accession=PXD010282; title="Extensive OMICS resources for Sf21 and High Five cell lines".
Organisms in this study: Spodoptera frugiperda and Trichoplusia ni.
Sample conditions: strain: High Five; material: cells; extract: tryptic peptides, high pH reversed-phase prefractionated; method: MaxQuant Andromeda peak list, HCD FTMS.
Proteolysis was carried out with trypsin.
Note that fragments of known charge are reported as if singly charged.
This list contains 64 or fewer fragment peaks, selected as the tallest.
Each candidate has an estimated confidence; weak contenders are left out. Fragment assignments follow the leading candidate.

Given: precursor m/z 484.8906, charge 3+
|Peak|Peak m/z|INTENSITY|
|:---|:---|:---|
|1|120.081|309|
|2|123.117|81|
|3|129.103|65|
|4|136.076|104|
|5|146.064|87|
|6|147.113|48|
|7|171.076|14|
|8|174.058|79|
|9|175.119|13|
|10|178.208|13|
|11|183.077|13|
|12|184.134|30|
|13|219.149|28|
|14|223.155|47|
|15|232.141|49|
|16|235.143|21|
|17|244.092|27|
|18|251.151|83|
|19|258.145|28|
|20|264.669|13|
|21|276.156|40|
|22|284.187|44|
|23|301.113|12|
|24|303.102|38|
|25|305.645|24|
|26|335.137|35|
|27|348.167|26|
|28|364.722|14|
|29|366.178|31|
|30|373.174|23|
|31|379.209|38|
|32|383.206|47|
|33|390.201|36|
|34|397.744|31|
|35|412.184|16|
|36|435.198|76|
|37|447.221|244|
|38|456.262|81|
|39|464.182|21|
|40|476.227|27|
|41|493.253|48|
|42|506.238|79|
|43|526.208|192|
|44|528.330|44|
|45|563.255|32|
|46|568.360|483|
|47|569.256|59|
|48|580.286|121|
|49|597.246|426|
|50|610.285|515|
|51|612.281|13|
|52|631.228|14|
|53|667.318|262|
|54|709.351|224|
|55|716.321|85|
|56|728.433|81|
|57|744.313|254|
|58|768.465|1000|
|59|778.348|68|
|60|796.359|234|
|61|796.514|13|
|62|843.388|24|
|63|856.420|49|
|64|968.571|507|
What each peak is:
mz,ion
147.113,y1
276.156,y2
390.201,y3
447.221,y4
610.285,y5
305.645,y5++
709.351,y6
856.420,y7
251.151,b2
366.178,b3
526.208,b4
597.246,b5
744.313,b6
843.388,b7
129.103,y1-H2O
258.145,y2-H2O
373.174,y3-NH3
348.167,b3-H2O
223.155,a2
716.321,a6
301.113,internal GNE
335.137,internal YGN
464.182,internal YGNE
120.081,imm(F)
136.076,imm(Y)
Possible identities:
1) HIDC(cam)AFVYGNEK - firm, 99%
PTMs: carbamidomethylation on C4; Share of listed intensity explained: 43%; Bonds covered: 10 of 11; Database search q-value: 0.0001; Precursor neutral mass: 1451.650 Da